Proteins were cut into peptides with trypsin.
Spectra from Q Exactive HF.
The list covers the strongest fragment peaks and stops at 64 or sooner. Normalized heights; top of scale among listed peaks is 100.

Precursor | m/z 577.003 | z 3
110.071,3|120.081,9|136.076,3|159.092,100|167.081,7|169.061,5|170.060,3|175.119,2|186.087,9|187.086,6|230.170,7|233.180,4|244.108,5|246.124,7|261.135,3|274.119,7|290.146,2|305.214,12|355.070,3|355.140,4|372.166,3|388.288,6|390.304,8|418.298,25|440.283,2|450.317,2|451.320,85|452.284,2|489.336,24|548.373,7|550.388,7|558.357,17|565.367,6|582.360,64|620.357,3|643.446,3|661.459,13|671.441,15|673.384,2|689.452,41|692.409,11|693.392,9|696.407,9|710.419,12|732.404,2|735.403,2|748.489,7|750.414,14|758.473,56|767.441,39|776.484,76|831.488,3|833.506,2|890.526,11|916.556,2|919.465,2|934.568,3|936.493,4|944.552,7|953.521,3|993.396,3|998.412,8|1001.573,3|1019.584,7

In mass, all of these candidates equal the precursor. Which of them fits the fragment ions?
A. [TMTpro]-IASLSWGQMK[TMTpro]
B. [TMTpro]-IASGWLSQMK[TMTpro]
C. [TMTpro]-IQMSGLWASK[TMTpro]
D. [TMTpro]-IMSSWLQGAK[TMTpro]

A, that is, [TMTpro]-IASLSWGQMK[TMTpro]. b and y ion matches: 10 for A, 6 for B, 2 for C and 2 for D.

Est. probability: 0.99
Explained peaks: 159.09 (immonium W) | 186.09 (int(GQ)) | 244.11 (int(WG)) | 246.12 (int(SW-CO)) | 274.12 (int(SW)) | 305.21 (tag ion) | 372.17 (int(WGQ)) | 390.30 (a1) | 418.30 (b1) | 451.32 (y1) | 489.34 (b2) | 548.37 (a3) | 558.36 (b3-H2O) | 582.36 (y2) | 661.46 (a4) | 671.44 (b4-H2O) | 689.45 (b4) | 692.41 (y3-H2O) | 693.39 (y3-NH3) | 710.42 (y3) | 748.49 (a5) | 750.41 (y4-NH3) | 758.47 (b5-H2O) | 767.44 (y4) | 776.48 (b5) | 936.49 (y5-NH3) | 944.55 (b6-H2O) | 953.52 (y5) | 1001.57 (b7-H2O) | 1019.58 (b7)